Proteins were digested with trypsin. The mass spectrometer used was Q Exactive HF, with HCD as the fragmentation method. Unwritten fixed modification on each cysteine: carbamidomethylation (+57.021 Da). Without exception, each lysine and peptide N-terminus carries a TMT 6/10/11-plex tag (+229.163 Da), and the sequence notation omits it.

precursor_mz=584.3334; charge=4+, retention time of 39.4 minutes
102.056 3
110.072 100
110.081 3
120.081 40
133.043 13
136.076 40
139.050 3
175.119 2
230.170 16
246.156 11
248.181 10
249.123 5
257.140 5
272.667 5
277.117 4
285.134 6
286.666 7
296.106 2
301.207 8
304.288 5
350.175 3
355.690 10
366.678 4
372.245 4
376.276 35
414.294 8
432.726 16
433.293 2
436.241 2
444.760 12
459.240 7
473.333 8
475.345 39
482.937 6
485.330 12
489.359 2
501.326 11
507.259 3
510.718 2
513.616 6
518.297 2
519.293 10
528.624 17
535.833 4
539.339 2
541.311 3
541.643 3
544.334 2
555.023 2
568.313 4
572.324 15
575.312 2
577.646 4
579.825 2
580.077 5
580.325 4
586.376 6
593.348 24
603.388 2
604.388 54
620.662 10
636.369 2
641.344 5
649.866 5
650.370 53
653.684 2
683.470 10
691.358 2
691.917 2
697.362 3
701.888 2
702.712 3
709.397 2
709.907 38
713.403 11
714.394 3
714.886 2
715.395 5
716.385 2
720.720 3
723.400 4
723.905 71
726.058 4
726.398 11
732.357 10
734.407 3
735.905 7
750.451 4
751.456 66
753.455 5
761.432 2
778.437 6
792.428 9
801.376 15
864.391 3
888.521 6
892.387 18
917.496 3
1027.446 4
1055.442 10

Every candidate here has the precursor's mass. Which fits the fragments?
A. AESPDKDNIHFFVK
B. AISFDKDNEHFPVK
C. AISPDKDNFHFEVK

C, that is, AISPDKDNFHFEVK. The matched b and y ions number 6 for A, 8 for B and 23 for C.

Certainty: 99%
Fragment matches: E immonium at 102.056 | H immonium at 110.072 | F immonium at 120.081 | whole tag at 230.170 | internal-FE-CO at 249.123 | internal-FH-CO at 257.140 | internal-FE at 277.117 | internal-FH at 285.134 | b1 at 301.207 | y1 at 376.276 | b2 at 414.294 | y5++ at 444.760 | a3 at 473.333 | y2 at 475.345 | b3 at 501.326 | y6++ at 518.297 | b10+++ at 528.624 | b6++ at 535.833 | y9+++ at 541.311 | y9+++ isotope at 541.643 | y7++ at 575.312 | b11+++ at 577.646 | precursor-H2O++++ at 579.825 | precursor-NH3++++ at 580.077 | precursor-NH3++++ isotope at 580.325 | y3-H2O at 586.376 | b7++ at 593.348 | y3 at 604.388 | b12+++ at 620.662 | b8++ at 650.370 | b13+++ at 653.684 | b5 at 713.403 | b9-NH3++ at 715.395 | b9++ at 723.905 | internal-KDNF at 734.407 | y4 at 751.456 | b10++ at 792.428 | y5 at 888.521 | y11++ at 917.496